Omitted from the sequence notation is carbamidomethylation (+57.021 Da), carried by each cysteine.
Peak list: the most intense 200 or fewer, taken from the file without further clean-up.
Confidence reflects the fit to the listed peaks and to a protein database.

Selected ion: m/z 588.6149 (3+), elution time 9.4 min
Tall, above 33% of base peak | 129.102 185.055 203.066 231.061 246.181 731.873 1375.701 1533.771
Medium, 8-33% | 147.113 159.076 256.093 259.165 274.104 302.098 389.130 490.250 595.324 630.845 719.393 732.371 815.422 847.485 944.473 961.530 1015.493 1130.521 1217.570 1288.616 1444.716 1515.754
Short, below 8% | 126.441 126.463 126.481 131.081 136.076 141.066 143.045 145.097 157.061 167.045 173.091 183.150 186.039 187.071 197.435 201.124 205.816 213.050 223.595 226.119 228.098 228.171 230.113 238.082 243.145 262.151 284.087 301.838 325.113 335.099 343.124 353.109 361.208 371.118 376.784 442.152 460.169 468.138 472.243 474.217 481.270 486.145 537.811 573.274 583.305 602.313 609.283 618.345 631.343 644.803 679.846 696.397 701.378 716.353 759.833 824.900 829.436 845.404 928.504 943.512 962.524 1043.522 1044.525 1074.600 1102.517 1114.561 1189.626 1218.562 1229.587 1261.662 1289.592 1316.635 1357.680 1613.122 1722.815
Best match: DDASDADINKTKEDVK
Confidence: 0.99
Mods: none | Calculated mass: 1762.8221 Da | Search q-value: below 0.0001 | Protein match: Protein-serine/threonine kinase (SMACR_01802, A0A8S9A082) | Protein positions: 10-25 | Precursor neutral mass: 1762.823 Da | Order taken from the database: none
Fragment ions: b2 = 231.061, y2 = 246.181, a2 = 203.066, y14 = 1533.771, y13^2 = 731.873, y12 = 1375.701, y1-18 = 129.102, b3 = 302.098, y1 = 147.113, y8 = 961.530, y11^2 = 630.845, int. AS = 159.076, y6 = 719.393, b4 = 389.130, a3 = 274.104, y14-18 = 1515.754, y13^2 iso1 = 732.371, y4 = 490.250, y13-18 = 1444.716, y7 = 847.485, y10^2 = 595.324, y9^2 = 537.811, y6-18 = 701.378, y3 = 361.208, y2-18 = 228.171, int. DA = 187.071, y5 = 618.345, b4-18 = 371.118, b3-18 = 284.087, int. AS-28 = 131.081, y11^2 iso1 = 631.343, int. NK = 243.145, int. AS-18 = 141.066, int. TKED = 474.217, y8-18 = 943.512, b5-18 = 486.145, b14^2 = 759.833, b2-18 = 213.050, y8^2 = 481.270, y15^2 = 824.900, y4-18 = 472.243, y12-17^2 = 679.846

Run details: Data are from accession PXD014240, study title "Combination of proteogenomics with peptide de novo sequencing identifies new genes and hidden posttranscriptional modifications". Sample: Sordaria macrospora. Recorded for this sample: strain: R19027 (wild type); genotype: wild type; genome: PRJNA391581; material: mycelium; time: 7 days; medium: BMM liquid medium; method: trypsin digestion, pH 8. The proteins had been digested by trypsin.